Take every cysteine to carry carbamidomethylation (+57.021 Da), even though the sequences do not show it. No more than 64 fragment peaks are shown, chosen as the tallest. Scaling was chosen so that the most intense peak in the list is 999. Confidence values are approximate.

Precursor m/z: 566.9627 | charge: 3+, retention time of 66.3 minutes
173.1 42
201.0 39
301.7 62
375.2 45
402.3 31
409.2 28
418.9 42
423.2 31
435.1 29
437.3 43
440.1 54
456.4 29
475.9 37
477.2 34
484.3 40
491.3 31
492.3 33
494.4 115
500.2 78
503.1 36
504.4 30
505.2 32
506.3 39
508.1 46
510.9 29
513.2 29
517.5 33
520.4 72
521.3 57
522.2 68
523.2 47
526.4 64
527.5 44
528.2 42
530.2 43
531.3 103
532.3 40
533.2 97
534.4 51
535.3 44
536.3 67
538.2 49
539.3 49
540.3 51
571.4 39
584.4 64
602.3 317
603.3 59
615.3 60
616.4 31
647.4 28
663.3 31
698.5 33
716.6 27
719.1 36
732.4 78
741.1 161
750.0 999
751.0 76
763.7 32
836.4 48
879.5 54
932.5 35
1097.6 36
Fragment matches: 505.2 is y4, 602.3 is y5, 836.4 is y7, 418.9 is y7 2+, 492.3 is y8 2+, 750.0 is y13 2+, 201.0 is b2, 615.3 is b6, 1097.6 is b10, 741.1 is y13-H2O 2+, 173.1 is a2, 603.3 is y5 isotope
Putative IDs:
#1 TVPLGFTFSFPTEQK (0.99)
Elemental formula: C81H119N17O23
Theoretical neutral mass: 1697.8665 Da
Precursor error: -0.1 ppm
Bonds covered: 6 of 14
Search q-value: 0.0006
Protein's organism: Trypanosoma cruzi
Precursor neutral mass: 1697.866 Da

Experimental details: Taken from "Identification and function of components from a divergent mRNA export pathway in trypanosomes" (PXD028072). Taxon: Trypanosoma cruzi Dm28c. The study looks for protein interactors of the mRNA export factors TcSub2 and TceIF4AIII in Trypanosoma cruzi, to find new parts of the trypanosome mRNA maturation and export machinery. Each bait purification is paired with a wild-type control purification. Experimental condition: strain: Dm28c; treatment: pull-down bait TcSub2. Cleaved with trypsin. Measurements were performed with LTQ Orbitrap XL ETD as the instrument. Low-resolution MS/MS; allow 0.5 m/z on fragment masses.